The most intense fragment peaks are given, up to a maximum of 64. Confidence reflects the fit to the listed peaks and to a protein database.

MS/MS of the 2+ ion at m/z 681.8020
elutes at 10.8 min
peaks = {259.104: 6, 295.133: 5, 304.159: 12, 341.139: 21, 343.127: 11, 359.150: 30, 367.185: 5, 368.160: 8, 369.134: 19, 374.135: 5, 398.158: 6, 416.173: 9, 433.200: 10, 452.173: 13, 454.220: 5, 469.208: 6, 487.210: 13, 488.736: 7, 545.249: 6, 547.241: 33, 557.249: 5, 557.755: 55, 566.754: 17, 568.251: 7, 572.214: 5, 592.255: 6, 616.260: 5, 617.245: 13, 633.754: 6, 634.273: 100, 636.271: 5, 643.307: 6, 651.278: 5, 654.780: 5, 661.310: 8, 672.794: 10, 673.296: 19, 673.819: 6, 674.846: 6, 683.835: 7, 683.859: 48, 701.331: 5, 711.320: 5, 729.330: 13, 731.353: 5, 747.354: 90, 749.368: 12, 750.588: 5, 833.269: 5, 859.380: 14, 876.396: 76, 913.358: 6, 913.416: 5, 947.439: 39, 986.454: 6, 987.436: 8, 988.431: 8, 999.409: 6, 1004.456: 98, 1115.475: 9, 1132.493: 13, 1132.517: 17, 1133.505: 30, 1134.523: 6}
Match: TEQGAELSNEER 99%
Modifications: none | Elemental formula: C53H87N17O25 | Precursor error: -12.1 ppm | Intensity explained: 70% | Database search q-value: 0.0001
Peak assignments: y2 at 304.159, b3-H2O at 341.139, b3 at 359.150, b4-H2O at 398.158, b4 at 416.173, y3 at 433.200, b5 at 487.210, y4 at 547.241, y10-H2O^2 at 557.755, y10^2 at 566.754, b6 at 616.260, y5-NH3 at 617.245, y5 at 634.273, precursor-H2O^2 at 672.794, precursor-NH3^2 at 673.296, b7-H2O at 711.320, b7 at 729.330, y6 at 747.354, y7-NH3 at 859.380, y7 at 876.396, y8 at 947.439, y9-H2O at 986.454, y9-NH3 at 987.436, y9-NH3 iso1 at 988.431, y9 at 1004.456, y10-NH3 at 1115.475, y10 at 1132.517

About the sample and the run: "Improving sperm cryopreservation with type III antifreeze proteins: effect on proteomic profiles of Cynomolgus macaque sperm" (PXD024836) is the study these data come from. Conditions of this sample: organism: Macaca fascicularis; material: sperm. The peptides come from proteins digested with trypsin. Spectrometer: timsTOF Pro.